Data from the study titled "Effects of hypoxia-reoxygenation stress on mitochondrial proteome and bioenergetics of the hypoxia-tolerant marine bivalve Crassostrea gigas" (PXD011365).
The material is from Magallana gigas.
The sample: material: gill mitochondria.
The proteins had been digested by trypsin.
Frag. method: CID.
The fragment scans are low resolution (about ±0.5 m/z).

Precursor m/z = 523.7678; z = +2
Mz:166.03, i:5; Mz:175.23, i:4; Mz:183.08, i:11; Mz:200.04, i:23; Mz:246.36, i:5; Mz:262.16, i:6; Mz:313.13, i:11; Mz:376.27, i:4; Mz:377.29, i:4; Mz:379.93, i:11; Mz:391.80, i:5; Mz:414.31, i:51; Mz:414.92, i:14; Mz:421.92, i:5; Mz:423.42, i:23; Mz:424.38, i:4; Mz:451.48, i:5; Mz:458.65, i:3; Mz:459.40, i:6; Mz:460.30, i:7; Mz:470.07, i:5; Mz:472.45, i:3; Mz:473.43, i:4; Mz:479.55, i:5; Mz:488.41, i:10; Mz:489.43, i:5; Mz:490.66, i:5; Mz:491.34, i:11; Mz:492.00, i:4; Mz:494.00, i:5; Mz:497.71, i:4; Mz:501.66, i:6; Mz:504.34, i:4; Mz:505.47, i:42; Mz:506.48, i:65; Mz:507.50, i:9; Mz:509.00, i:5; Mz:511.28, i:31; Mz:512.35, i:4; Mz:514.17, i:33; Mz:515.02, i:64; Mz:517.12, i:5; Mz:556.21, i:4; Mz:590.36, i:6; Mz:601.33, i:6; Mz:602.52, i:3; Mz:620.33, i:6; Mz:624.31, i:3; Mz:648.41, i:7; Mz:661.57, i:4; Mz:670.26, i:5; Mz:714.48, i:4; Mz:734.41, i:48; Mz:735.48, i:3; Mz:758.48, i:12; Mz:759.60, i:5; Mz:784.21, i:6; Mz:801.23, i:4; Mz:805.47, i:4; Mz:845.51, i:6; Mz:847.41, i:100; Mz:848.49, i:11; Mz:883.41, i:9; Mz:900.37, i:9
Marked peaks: 183.08 = b2-17; 200.04 = b2; 313.13 = b3; 377.29 = y3; 488.41 = y8^2; 491.34 = y4; 515.02 = parent-18^2; 556.21 = b5; 620.33 = y5; 670.26 = b6; 734.41 = y6; 735.48 = y6 13C; 847.41 = y7; 848.49 = y7 13C; 883.41 = b8-17; 900.37 = b8
Proposed peptide: AQLNENMVK (very strong, 99%)
PTMs: none
Theoretical neutral mass: 1045.5226 Da
Error: -1.5 ppm
Intensity explained: 41%
Backbone bonds with an ion: 7 of 8
Order not fixed by the main ion series: M7-V8